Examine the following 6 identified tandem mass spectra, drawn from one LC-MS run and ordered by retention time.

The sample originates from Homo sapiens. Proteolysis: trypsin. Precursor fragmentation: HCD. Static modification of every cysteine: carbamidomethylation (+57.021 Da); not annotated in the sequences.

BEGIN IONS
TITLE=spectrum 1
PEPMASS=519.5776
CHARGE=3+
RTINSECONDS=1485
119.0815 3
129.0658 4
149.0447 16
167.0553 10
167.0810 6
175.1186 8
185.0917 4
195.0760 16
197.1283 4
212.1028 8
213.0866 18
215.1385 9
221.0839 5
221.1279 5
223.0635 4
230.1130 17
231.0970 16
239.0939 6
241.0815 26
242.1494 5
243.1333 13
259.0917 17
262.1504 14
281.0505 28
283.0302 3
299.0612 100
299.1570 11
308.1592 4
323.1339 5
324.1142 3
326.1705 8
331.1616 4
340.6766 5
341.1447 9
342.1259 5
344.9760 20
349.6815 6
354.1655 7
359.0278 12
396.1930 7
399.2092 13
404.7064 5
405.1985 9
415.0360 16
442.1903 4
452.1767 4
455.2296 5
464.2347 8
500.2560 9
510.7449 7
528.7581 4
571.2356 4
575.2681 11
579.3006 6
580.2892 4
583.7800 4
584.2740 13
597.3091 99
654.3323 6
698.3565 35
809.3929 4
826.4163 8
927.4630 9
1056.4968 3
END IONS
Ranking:
1) EEIQ(+0.98)ETQTPTHSR, 0.95
Source protein: MKI67 FHA domain-interacting nucleolar phosphoprotein (NIFK, Q9BYG3) | Position in protein: 272-284
Peak annotations: y(5) 597.3091; y(6) 698.3565; b(2)-H2O 241.0815; int TQ 230.1130; b(2) 259.0917; a(2) 231.0970; y(2) 262.1504; y(3) 399.2092; y(10)-H2O 2+ 584.2740; int EI 243.1333; y(5) 2+ 299.1570; y(8) 927.4630; y(4) 500.2560; int EI-CO 215.1385; y(7)-NH3 2+ 405.1985; int TQ-H2O 212.1028; y(1) 175.1186; y(7) 826.4163; y(8) 2+ 464.2347; b(3)-H2O 354.1655; y(5)-H2O 579.3006; y(6) 2+ 349.6815; y(8)-H2O 2+ 455.2296; y(6)-H2O 2+ 340.6766; y(7)-H2O 2+ 404.7064; y(9) 2+ 528.7581; int TQT 331.1616; y(7)-NH3 809.3929; y(9) 1056.4968

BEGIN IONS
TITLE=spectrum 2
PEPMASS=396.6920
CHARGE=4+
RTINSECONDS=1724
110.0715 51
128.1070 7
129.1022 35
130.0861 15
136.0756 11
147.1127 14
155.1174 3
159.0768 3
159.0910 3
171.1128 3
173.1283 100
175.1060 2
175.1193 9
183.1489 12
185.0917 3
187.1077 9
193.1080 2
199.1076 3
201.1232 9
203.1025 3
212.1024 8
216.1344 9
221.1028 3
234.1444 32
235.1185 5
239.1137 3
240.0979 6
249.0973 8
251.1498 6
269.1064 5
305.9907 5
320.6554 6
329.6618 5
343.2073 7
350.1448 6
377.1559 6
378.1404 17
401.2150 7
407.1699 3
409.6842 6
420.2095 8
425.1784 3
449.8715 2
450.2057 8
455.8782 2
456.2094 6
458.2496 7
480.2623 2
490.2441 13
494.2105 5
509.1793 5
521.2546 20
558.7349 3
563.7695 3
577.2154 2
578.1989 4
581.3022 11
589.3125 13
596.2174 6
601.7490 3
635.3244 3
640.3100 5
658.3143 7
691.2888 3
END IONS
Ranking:
1) SLQEHMSIHTGESK, 0.99
Source protein: Zinc finger and BTB domain-containing protein 11 (ZBTB11, O95625) | Position in protein: 721-734
Peak annotations: a(2) 173.1283; immonium H 110.0715; y(1)-H2O 129.1022; y(2) 234.1444; y(5) 521.2546; y(1)-NH3 130.0861; y(1) 147.1127; y(2)-H2O 216.1344; b(2) 201.1232; y(4) 420.2095; y(6) 658.3143; y(6)-H2O 2+ 320.6554; int IH 251.1498; int HM 269.1064; y(6) 2+ 329.6618; y(6)-H2O 640.3100; int TG 159.0768; y(10) 2+ 563.7695; int HTGE 425.1784; int HT-H2O 221.1028; int HT 239.1137

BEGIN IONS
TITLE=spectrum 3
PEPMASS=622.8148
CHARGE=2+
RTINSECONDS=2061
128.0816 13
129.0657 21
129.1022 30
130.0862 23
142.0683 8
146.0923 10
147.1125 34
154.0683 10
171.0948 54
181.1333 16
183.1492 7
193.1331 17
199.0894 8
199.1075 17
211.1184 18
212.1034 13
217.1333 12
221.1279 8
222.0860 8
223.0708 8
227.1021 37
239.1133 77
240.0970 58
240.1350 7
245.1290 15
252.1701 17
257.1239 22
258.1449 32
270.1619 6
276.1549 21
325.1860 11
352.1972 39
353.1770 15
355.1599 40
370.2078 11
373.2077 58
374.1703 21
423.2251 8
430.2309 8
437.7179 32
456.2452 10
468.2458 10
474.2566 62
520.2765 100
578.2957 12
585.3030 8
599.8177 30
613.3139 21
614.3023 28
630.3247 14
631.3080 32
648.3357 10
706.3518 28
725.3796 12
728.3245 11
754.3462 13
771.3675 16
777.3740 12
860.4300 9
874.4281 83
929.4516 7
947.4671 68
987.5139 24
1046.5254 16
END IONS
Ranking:
1) QQLPEQPFEK with an M+1 precursor, 0.90
Source protein: 28S rRNA (cytosine(4447)-C(5))-methyltransferase (NOP2, P46087) | Position in protein: 758-767
Peak annotations: y(4) 520.2765; y(7) 874.4281; b(2)-H2O 239.1133; b(2)-NH3 240.0970; int PEQ 355.1599; b(3)-H2O 352.1972; int PE 227.1021; y(1) 147.1125; y(2)-H2O 258.1449; y(7) 2+ 437.7179; y(5)-NH3 631.3080; y(1)-H2O 129.1022; b(6)-H2O 706.3518; y(8) 987.5139; y(1)-NH3 130.0862; b(2) 257.1239; y(2) 276.1549; int PFE 374.1703; precursor-H2O 2+ 613.3139; int PE-CO 199.1075; int PF 245.1290; y(5)-H2O 630.3247; b(5)-H2O 578.2957; y(6) 777.3740; int PF-CO 217.1333; b(3) 370.2078; int PEQPFE 728.3245; y(5) 648.3357; int QLPE 468.2458; y(3) 423.2251

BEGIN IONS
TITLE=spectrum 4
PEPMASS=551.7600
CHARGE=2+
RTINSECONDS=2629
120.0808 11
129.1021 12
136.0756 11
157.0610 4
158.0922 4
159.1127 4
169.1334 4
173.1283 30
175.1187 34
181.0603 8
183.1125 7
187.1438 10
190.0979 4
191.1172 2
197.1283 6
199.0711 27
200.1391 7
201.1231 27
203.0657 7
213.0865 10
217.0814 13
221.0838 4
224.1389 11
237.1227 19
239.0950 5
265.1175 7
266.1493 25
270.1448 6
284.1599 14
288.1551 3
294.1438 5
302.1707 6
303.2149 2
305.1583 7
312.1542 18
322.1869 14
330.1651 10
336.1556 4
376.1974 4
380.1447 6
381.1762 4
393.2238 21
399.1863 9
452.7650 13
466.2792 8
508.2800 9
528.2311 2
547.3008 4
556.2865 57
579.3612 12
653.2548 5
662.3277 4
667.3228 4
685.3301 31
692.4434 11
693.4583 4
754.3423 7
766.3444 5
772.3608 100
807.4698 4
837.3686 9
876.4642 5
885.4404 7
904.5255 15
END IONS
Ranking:
1) (+43.01)-SSLSEYAFR, 0.99
Source protein: Small ribosomal subunit protein mS33 (MRPS33, Q9Y291) | Position in protein: 2-10
Peak annotations: y(6) 772.3608; y(4) 556.2865; y(1) 175.1187; y(5) 685.3301; int SL-CO 173.1283; int SE-H2O 199.0711; int SL 201.1231; y(3) 393.2238; int LSE-H2O 312.1542; y(2) 322.1869; int SE 217.0814; immonium Y 136.0756; immonium F 120.0808; int LSE 330.1651; y(2)-NH3 305.1583; int SL-H2O 183.1125; y(7) 885.4404; int SEY 380.1447; int SLS-H2O 270.1448; y(1)-NH3 158.0922; y(5)-H2O 667.3228; y(3)-NH3 376.1974; int SLS 288.1551

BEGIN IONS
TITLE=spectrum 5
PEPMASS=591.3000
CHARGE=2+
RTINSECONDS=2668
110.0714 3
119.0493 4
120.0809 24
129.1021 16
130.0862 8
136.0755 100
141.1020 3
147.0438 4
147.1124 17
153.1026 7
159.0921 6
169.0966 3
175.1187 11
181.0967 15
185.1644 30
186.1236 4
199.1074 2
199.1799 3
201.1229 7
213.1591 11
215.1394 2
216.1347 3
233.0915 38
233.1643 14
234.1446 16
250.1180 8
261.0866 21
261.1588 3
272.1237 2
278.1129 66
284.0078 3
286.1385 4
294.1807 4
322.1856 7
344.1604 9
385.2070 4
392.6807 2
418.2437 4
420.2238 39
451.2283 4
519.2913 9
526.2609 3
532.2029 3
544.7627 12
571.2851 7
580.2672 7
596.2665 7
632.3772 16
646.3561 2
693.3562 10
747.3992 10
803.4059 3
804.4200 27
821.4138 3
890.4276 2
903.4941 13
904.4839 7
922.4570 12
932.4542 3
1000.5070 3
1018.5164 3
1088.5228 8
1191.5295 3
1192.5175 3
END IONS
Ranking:
1) YNVGDLVWSK with an M+1 precursor, 0.90
Source protein: Histone-lysine N-methyltransferase NSD2 (NSD2, O96028) | Position in protein: 220-229
Peak annotations: immonium Y 136.0755; b(2) 278.1129; y(3) 420.2238; int LV-CO 185.1644; y(7) 804.4200; b(2)-NH3 261.0866; y(1) 147.1124; y(1)-H2O 129.1021; y(2) 234.1446; y(5) 632.3772; y(8) 903.4941; int LV 213.1591; y(6) 747.3992; y(4) 519.2913; y(1)-NH3 130.0862; a(2) 250.1180; immonium W 159.0921; int GDL 286.1385; int VGDL 385.2070; y(9)-NH3 1000.5070; b(5)-NH3 532.2029; y(2)-H2O 216.1347; int VGD 272.1237

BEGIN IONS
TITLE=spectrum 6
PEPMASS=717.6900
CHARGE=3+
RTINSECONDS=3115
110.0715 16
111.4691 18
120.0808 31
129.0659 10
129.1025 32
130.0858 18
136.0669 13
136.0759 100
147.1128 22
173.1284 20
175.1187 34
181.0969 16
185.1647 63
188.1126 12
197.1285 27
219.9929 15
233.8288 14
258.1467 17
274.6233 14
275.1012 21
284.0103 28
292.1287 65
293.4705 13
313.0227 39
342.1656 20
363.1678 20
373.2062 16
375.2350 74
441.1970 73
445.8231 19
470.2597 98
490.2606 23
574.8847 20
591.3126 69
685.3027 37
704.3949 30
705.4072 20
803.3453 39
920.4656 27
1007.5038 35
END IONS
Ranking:
1) YQAPDIDVQLSSELTDSLR with an M+1 precursor, 0.90
Source protein: Ribosome biogenesis protein NOP53 (NOP53, Q9NZM5) | Position in protein: 411-429
Peak annotations: immonium Y 136.0759; y(3) 375.2350; int PDID 441.1970; y(5) 591.3126; b(2) 292.1287; b(7) 803.3453; y(9) 1007.5038; y(1) 175.1187; y(6) 704.3949; y(8) 920.4656; y(4) 490.2606; b(2)-NH3 275.1012; b(3) 363.1678